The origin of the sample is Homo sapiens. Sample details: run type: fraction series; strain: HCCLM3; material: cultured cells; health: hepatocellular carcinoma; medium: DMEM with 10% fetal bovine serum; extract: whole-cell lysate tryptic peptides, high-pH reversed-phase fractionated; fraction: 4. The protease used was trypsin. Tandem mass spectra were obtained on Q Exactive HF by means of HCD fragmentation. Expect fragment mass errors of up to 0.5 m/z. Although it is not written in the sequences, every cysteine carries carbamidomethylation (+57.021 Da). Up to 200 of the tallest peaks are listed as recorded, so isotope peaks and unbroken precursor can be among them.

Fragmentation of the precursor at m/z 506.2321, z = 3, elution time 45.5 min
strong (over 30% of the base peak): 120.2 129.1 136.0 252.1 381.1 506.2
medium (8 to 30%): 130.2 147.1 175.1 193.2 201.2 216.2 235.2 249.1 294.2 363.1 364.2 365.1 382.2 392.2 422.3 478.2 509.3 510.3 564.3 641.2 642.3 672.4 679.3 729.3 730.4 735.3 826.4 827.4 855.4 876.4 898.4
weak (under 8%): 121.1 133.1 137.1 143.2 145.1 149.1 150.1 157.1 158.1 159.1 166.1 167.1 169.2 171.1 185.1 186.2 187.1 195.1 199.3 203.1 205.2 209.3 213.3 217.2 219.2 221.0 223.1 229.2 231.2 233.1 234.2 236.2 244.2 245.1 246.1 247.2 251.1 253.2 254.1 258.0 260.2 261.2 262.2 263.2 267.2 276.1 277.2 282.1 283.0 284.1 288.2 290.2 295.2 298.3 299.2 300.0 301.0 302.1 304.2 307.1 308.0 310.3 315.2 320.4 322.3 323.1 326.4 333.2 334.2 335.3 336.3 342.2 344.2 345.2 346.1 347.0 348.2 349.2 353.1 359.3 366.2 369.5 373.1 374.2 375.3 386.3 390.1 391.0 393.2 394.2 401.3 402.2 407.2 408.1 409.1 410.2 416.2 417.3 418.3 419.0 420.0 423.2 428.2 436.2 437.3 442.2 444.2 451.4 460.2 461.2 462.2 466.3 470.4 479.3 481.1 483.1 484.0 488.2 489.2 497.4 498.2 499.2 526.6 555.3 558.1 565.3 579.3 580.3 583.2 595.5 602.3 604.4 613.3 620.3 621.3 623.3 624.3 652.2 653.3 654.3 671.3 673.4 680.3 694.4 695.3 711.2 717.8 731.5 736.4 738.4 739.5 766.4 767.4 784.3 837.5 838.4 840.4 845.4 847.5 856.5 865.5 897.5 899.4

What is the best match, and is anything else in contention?
NHEPYFGYSGAFK
Confidence: 0.99

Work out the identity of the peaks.
147.1 y1
294.2 y2
422.3 y4
509.3 y5
672.4 y6
729.3 y7
876.4 y8
252.1 b2
381.1 b3
478.2 b4
641.2 b5
845.4 b7
129.1 y1-H2O
363.1 b3-H2O
461.2 b4-NH3
120.2 Imm-F
136.0 Imm-Y
382.2 b3 isotope
479.3 b4 isotope
510.3 y5 isotope
642.3 b5 isotope

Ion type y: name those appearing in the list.
y1, y2, y4, y5, y6, y7 and y8.

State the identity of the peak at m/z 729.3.
The peak at m/z 729.3 is assigned to y7, which represents the last 7 residues (GYSGAFK), charge 1+.